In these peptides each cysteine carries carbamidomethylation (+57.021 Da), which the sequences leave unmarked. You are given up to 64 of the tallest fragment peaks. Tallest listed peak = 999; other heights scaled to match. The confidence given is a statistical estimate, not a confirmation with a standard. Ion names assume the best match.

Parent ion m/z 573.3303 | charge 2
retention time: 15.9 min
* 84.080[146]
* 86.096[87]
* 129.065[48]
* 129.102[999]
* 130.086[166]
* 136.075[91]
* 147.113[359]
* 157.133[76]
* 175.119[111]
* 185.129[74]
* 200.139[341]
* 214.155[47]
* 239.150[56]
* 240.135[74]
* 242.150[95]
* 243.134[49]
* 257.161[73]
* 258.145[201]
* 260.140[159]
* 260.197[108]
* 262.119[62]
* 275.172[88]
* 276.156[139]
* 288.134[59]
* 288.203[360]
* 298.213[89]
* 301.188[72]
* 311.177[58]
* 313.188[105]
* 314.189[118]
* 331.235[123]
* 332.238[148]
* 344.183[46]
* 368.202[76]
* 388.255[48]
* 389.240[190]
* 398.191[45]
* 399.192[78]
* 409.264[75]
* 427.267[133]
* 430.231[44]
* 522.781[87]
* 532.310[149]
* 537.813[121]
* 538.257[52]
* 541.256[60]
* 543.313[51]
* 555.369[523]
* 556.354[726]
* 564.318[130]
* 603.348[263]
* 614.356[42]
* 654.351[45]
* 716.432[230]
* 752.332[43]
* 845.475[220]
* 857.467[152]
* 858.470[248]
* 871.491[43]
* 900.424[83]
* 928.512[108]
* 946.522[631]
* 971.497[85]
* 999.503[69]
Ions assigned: 147.113 = y1 | 275.172 = y2 | 388.255 = y3 | 532.310 = y5 | 603.348 = y6 | 716.432 = y7 | 845.475 = y8 | 946.522 = y9 | 537.813 = y10++ | 200.139 = b2 | 301.188 = b3 | 430.231 = b4 | 543.313 = b5 | 614.356 = b6 | 871.491 = b9 | 129.102 = y1-H2O | 130.086 = y1-NH3 | 257.161 = y2-H2O | 258.145 = y2-NH3 | 928.512 = y9-H2O | 654.351 = b7-NH3 | 242.150 = int(LAG) | 344.183 = int(TEL) | 84.080 = imm(K-NH3) | 86.096 = imm(L/I)
Best hit: AKTELAGSIQK [secure, 99%]
Chemical formula: C49H88N14O17
Precursor mass error: +0.7 ppm
Intensity explained: 48%
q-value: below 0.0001
Observed mass: 1144.646 Da
Order taken from the database: G7-S8

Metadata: Sampled organism(s): Lathyrus oleraceus. Pea chloroplasts were lysed, and membranes were separated on discontinuous then continuous sucrose gradients. Fractions were TCA-precipitated, gel-loaded and digested in-gel with trypsin. Peptides were run by nano-LC-MS/MS on a CSH C18 column with an Orbitrap Eclipse and searched with Mascot. The sample was digested using trypsin. Recorded on Orbitrap Eclipse.